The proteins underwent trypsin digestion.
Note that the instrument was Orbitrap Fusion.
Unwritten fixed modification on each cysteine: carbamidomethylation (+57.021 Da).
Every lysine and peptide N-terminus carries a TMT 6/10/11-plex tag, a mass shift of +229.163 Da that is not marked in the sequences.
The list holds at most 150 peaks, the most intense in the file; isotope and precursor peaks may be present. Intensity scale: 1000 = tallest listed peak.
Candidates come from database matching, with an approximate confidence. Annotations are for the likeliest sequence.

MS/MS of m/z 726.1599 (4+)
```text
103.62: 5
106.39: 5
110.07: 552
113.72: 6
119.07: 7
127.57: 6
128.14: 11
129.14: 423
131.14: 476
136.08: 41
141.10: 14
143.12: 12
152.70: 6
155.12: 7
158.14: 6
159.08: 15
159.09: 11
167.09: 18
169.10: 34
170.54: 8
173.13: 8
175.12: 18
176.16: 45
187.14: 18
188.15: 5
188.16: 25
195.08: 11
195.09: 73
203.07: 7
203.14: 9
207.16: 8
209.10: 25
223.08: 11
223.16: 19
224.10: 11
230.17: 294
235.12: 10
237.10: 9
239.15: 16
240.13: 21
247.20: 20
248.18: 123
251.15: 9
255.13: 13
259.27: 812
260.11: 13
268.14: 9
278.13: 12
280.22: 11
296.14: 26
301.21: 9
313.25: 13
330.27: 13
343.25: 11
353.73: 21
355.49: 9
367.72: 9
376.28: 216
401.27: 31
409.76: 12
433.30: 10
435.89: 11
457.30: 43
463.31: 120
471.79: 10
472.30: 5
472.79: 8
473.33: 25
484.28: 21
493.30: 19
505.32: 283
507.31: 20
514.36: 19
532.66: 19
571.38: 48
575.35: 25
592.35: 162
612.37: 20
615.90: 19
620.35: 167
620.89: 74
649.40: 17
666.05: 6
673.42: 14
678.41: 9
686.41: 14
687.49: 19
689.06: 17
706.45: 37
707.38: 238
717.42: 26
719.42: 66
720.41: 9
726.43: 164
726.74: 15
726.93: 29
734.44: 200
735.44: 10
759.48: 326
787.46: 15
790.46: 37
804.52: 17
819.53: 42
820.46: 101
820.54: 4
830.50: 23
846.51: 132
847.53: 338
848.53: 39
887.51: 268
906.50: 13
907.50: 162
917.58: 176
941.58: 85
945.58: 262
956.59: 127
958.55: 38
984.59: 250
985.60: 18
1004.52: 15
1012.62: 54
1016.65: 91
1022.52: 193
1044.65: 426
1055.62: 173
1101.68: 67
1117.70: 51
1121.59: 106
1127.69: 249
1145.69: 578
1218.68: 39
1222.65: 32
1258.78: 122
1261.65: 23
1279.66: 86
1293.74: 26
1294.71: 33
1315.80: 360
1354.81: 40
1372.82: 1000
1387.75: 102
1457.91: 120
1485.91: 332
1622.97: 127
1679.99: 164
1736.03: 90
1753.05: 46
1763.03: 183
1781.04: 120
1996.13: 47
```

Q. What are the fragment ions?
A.
y1 +K	376.28
y2 +S	463.31
y3 +E	592.35
y4 +D	707.38
y5 +I	820.46
y6 +S	907.50
y7 +D	1022.52
y8 +V	1121.59
y10 +GT	1279.66
b3 +KGD	759.48
b4 +S	846.51
b5 +V	945.58
b6 +V	1044.65
b7 +T	1145.69
b8 +I	1258.78
b9 +G	1315.80
b10 +G	1372.82
b11 +L	1485.91
b12 +H	1622.97
b13 +G	1679.99
b14 +T	1781.04
y2-H2O++	223.16
y7-H2O	1004.52
y10-H2O	1261.65
b7-H2O	1127.69
b8-H2O++	620.89
b9-H2O++	649.40
b10-H2O	1354.81
b10-NH3++	678.41
b14-H2O	1763.03
a5	917.58
a6	1016.65
a7	1117.70
a11	1457.91
a14	1753.05
internal GT	159.08
internal HG-CO	167.09
internal HG	195.09
internal DS	203.07
internal LH	251.15
internal HGT-H2O	278.13
internal HGT	296.14
immonium H	110.07
tag ion	230.17
tag reporter	128.14
tag reporter	129.14
tag reporter	131.14

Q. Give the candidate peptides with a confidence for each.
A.
1) KGDSVVTIGGLHGTVDSIDESK 99%

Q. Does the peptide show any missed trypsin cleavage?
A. n = 1; after K1.

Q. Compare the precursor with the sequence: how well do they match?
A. Calculation gives m/z 726.1589, hence an error of +1.4 ppm.

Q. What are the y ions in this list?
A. y1, y2, y3, y4, y5, y6, y7, y8 and y10.

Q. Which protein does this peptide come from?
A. Sec translocon accessory complex subunit YrbF (yrbF, O32052), residues 43 to 64.